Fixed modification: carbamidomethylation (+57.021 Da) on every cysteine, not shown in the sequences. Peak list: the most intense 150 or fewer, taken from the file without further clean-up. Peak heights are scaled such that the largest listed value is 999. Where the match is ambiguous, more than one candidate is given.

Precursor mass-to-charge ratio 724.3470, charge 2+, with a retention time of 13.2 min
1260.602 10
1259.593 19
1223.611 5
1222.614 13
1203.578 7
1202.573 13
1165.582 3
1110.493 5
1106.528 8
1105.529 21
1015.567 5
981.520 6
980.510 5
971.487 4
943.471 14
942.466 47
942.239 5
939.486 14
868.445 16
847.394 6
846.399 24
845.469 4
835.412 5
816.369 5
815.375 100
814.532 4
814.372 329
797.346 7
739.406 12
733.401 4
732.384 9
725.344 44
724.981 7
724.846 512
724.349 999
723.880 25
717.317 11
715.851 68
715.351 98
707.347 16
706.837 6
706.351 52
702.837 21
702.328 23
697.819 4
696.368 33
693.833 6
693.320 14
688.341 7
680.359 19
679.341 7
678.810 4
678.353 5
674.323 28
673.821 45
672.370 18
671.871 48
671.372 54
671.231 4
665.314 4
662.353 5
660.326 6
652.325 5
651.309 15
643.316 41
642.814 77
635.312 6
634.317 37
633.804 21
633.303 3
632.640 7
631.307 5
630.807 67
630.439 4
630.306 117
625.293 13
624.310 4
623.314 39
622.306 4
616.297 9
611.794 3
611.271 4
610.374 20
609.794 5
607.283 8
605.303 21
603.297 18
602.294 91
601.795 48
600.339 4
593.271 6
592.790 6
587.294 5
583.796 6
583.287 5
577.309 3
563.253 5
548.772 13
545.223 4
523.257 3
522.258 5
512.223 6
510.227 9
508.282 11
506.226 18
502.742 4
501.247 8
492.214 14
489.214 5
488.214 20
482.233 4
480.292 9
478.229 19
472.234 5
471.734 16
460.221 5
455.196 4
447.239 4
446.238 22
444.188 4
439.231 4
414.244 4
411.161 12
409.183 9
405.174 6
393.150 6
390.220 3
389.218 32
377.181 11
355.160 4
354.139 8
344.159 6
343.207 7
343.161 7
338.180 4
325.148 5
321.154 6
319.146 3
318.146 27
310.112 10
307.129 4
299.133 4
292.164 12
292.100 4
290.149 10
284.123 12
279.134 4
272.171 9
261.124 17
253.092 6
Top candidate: TSGPYKPDTYRY
Conf.: 0.99
Close rivals: nothing close
Mass error: +1.0 ppm
Explained intensity: 75%
Bond coverage: 11 of 11
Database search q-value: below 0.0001
Observed mass: 1446.679 Da
Order not fixed by the main ion series: none
Fragment matches:
  338.180 y2
  501.247 y3
  602.294 y4
  717.317 y5
  814.372 y6
  942.466 y7
  471.734 y7^2+
  1105.529 y8
  1202.573 y9
  601.795 y9^2+
  1259.593 y10
  630.306 y10^2+
  673.821 y11^2+
  343.161 b4
  506.226 b5
  634.317 b6
  846.399 b8
  1110.493 b10
  633.804 b11^2+
  321.154 y2-NH3
  797.346 y6-NH3
  592.790 y9-H2O^2+
  593.271 y9-NH3^2+
  665.314 y11-NH3^2+
  325.148 b4-H2O
  488.214 b5-H2O
  616.297 b6-H2O
  625.293 b11-NH3^2+
  478.229 a5
  715.351 p-H2O^2+
  724.349 p^2+
  261.124 int. PY
  292.164 int. YK
  318.146 int. GPY
  389.218 int. PYK
  405.174 int. SGPY
  446.238 int. GPYK
  319.146 int. GPY 13C
  390.220 int. PYK 13C
  447.239 int. GPYK 13C
  472.234 y7^2+ 13C
  489.214 b5-H2O 13C
  603.297 y4 13C
  630.807 y10^2+ 13C
  631.307 y10^2+ 13C2
  674.323 y11^2+ 13C
  715.851 p-H2O^2+ 13C
  724.846 p^2+ 13C
  725.344 p^2+ 13C2
  815.375 y6 13C
  943.471 y7 13C
  1106.528 y8 13C
  1203.578 y9 13C
  1260.602 y10 13C

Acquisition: The sample was prepared from Myxococcus xanthus. Sample conditions: material: cells; treatment: biotin 100 µM and cephalexin 35 µg/ml; time: 4 h; medium: 1% CTT liquid medium; extract: streptavidin enrichment of biotinylated proteins, on-bead tryptic digest. Protease: trypsin. Data were collected with HCD fragmentation on Orbitrap Exploris 480.